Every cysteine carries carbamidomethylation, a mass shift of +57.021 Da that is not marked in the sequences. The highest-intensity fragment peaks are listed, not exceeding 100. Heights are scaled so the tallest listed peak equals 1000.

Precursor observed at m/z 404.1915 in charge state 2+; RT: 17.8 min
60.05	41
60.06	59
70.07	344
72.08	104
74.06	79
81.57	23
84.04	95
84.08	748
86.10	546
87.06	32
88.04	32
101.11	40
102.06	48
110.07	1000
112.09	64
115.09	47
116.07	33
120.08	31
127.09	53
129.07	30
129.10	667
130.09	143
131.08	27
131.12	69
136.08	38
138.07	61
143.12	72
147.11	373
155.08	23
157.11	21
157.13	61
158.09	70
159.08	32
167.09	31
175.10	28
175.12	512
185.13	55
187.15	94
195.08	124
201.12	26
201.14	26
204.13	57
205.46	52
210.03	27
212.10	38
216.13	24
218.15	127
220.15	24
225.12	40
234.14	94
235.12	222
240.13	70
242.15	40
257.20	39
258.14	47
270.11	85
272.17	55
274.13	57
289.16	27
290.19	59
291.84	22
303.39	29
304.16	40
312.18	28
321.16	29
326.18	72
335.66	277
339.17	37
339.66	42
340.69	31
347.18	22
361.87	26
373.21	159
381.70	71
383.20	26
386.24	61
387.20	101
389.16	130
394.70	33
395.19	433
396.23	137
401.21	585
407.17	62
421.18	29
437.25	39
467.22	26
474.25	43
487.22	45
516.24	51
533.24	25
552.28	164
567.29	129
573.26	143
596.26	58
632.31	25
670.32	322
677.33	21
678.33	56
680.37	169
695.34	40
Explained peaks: [(110.07, "imm(H)"), (401.21, "y3+"), (175.12, "y1+"), (395.19, "prec-H2O++"), (70.07, "imm(P)"), (670.32, "y6+"), (335.66, "y6++"), (235.12, "b2+"), (573.26, "y5+"), (389.16, "b4-H2O+"), (84.04, "imm(E-H2O)"), (270.11, "internal PGD"), (158.09, "y1-NH3+"), (112.09, "imm(R-NH3)"), (407.17, "b4+"), (274.13, "b3-H2O+"), (516.24, "y4+"), (102.06, "imm(E)"), (304.16, "y2+"), (88.04, "imm(D)"), (383.20, "y3-H2O+"), (157.11, "y1-H2O+")]
Hits: {"HPGDPER": "secure"}
Error: +1.6 ppm | Measured neutral mass: 806.368 Da

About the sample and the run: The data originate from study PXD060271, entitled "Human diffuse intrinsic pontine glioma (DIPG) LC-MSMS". The sample derives from Homo sapiens. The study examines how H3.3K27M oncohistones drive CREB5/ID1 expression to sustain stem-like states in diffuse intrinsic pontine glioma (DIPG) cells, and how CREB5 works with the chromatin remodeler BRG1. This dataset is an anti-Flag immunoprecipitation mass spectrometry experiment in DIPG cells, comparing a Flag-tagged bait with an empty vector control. The digest was prepared with trypsin. Fragment spectra were generated by HCD and measured on Q Exactive HF.